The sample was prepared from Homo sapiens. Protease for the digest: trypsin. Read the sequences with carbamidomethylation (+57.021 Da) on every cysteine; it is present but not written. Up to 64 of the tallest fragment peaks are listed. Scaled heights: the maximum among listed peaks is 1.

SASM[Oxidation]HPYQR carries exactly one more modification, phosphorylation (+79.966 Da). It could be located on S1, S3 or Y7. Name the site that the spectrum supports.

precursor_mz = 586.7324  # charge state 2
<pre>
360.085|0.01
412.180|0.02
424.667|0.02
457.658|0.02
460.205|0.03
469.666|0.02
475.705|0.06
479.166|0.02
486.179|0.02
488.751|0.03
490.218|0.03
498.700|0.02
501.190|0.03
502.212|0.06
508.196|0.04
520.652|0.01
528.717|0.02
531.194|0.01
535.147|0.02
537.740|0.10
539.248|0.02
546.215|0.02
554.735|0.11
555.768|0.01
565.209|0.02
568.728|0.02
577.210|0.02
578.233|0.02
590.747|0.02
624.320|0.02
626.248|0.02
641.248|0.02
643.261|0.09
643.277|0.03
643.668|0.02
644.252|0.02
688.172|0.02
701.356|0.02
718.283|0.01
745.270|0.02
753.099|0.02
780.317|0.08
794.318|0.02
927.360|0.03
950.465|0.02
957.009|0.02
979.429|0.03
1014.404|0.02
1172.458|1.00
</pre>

Answer: Y7 (SASM[Oxidation]HPY[Phospho]QR). When tested against y4 at 643.261, y5 at 780.317 and y6 at 927.360, the placement at Y7 holds and the placement at S3 does not. The signal assigned to y4 at 643.261, y5 at 780.317 and y6 at 927.360 is compatible with Y7 and not with S1.

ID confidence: 99%
Identified fragments: 546.215 = y3, 643.261 = y4, 780.317 = y5, 927.360 = y6, 1014.404 = y7, 626.248 = y4-NH3, 498.700 = y7-H2O(2+), 537.740 = precursor-H3PO4(2+), 554.735 = precursor-CH4SO(2+), 578.233 = precursor-NH3(2+), 1172.458 = precursor